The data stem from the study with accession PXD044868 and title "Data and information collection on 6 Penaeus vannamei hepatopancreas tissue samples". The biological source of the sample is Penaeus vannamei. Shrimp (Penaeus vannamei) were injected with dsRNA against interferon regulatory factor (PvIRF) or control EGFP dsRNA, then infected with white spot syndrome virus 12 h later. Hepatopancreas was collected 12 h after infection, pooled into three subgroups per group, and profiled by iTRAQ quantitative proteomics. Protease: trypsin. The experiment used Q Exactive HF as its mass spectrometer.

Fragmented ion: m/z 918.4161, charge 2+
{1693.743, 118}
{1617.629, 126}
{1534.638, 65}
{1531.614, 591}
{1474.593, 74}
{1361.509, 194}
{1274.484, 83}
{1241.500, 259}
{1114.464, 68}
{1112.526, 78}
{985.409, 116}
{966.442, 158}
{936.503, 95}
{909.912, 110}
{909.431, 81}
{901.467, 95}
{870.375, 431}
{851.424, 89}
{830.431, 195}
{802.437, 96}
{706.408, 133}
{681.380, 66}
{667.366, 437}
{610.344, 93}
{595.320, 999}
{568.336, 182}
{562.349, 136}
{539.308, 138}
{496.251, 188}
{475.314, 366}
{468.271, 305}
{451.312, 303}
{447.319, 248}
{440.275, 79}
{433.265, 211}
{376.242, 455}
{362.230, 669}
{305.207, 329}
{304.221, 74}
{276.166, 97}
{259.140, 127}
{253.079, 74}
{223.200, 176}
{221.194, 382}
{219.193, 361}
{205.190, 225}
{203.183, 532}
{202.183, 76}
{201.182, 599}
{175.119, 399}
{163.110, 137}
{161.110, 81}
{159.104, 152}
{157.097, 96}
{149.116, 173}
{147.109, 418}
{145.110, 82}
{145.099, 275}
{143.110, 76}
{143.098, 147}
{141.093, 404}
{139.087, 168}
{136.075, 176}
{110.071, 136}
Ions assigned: 136.075 -> Y immonium, 175.119 -> y1, 259.140 -> y2-17, 276.166 -> y2, 362.230 -> b1, 447.319 -> a2, 475.314 -> b2, 496.251 -> y4, 562.349 -> b3, 595.320 -> y5, 851.424 -> b5, 870.375 -> y7, 909.912 -> p-17(2+), 966.442 -> b6, 985.409 -> y8, 1241.500 -> b8, 1274.484 -> y10, 1361.509 -> y11, 1474.593 -> y12
Possible sequences:
1. [iTRAQ8plex]-GLSC[Carbamidomethyl]EDC[Carbamidomethyl]DVGYTR [0.99]
Modifications: an iTRAQ 8-plex tag on the N-terminus, carbamidomethylation on C4 and carbamidomethylation on C7; Error: +2.4 ppm; Matched intensity: 35%; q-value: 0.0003